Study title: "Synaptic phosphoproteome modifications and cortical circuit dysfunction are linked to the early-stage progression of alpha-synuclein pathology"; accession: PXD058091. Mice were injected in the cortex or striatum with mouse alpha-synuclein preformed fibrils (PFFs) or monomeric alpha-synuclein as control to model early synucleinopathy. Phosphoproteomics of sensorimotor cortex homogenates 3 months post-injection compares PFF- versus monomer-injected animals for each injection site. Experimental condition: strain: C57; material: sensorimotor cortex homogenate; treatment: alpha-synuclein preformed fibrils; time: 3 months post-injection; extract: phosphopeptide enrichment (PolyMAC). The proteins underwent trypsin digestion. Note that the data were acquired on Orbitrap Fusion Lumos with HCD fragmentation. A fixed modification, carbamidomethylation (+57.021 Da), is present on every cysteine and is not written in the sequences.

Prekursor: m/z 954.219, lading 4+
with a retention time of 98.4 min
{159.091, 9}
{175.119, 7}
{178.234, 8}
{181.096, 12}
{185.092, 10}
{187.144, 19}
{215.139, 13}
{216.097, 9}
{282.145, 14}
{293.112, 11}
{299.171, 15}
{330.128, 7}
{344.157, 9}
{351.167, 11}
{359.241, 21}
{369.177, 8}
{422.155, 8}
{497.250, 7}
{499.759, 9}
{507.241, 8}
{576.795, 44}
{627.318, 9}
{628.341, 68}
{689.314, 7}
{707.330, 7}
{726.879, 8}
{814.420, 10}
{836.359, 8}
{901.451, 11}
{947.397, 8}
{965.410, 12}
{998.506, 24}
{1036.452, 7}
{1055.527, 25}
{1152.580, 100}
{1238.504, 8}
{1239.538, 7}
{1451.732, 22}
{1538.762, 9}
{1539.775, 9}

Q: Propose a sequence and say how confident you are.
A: {"TLYEEAEEASDISQQVANLAISPTTPGPSWPGDALR": "99%"}

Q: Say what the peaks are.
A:
159.091  Imm-W
175.119  y1
185.092  internal-SP
187.144  a2
215.139  b2
216.097  internal-SQ
293.112  internal-YE
299.171  internal-QVA
330.128  internal-EEA
344.157  internal-SQQ
359.241  y3
422.155  internal-YEE
499.759  y9^2
507.241  b4
576.795  y11^2
627.318  y12^2
628.341  y6
689.314  b6-H2O
707.330  b6
814.420  y7
836.359  b7
901.451  y8
947.397  b8-H2O
965.410  b8
998.506  y9
1036.452  b9
1055.527  y10
1152.580  y11
1238.504  b11
1451.732  y14
1538.762  y15
1539.775  y15 M+1

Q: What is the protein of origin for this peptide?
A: Neurochondrin (Ncdn, Q9Z0E0), residues 427 to 462.

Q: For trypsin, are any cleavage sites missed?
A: Count: 0.

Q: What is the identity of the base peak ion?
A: The ion y11 accounts for m/z 1152.580: the last 11 residues (PGPSWPGDALR), charge 1+.